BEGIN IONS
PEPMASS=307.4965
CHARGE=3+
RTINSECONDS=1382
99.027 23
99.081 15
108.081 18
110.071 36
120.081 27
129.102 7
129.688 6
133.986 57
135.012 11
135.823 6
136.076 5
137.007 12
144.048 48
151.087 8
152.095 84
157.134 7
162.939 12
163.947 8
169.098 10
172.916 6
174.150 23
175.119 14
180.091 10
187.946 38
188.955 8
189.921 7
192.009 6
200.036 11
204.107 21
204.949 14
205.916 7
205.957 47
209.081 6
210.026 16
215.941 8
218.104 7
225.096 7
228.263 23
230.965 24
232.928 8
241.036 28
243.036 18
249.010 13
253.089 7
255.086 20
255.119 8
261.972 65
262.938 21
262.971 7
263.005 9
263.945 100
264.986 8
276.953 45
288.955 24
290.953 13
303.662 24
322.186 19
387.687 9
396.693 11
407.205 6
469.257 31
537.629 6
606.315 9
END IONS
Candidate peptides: {"KADHFFR": "confident"}
Elemental formula: C43H61N13O10
Theoretical neutral mass: 919.4664 Da
Precursor mass error: +1.3 ppm
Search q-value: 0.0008
Protein match: Putative cytochrome P450 6a13 (DBV15_02852, A0A4S2L221)
Location: 1054-1060
Precursor neutral mass: 919.468 Da
Order not shown by the fragments: A2-D3
Annotation:
y1	175.119
y2	322.186
y3	469.257
y4	606.315
y4^2	303.662
y6^2	396.693
y6-H2O^2	387.687
b4-NH3^2	218.104
Imm-H	110.071
Imm-F	120.081

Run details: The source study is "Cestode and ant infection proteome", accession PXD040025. The analysed material came from Temnothorax nylanderi. Proteolytic enzyme: trypsin. How were the spectra acquired? On Q Exactive HF, using HCD.